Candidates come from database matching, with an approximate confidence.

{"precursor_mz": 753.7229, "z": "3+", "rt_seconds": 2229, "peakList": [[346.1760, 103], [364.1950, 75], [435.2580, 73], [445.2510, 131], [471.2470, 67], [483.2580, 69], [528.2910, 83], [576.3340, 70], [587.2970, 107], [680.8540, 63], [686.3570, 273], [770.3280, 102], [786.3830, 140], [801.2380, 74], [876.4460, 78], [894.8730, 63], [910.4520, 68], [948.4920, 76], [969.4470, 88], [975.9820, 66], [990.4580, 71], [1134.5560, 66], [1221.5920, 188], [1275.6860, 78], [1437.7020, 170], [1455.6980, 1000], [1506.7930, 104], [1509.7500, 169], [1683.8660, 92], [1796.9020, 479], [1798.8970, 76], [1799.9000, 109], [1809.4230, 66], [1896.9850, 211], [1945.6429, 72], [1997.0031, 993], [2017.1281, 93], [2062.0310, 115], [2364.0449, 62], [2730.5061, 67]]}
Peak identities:
ion	m/z
y4	587.30
y5 +V	686.36
y9	1134.56
y10 +S	1221.59
y12 +PH	1455.70
y15 +LLD	1796.90
y16++ +V	948.49
y17 +T	1997.00
b5	576.33
y12-H2O	1437.70
b3-H2O	346.18
b4-H2O	445.25
Rank 1: YVTVLLDPHSYDAVVWEPR, probability 99%
Chemical formula: C106H155N25O30
Calculated monoisotopic mass: 2258.1372 Da
Matched intensity: 59%
Cleavages seen: 9 of 18
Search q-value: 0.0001
Organism: Homo sapiens
Precursor neutral mass: 2258.147 Da
Order not shown by the fragments: Y1-V2, L6-D7, P8-H9, Y11-V14, W16-R19

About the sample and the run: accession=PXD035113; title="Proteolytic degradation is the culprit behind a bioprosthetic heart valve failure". The material is from Homo sapiens. Leaflet tissue homogenised in T-PER with protease inhibitors, acetone precipitation, urea, DTT/iodoacetamide, trypsin digestion, C18 ZipTip desalting; nanoUHPLC C18 (Bruker Fifteen column), timsTOF Pro DDA-PASEF, positive mode. The sample was digested using trypsin.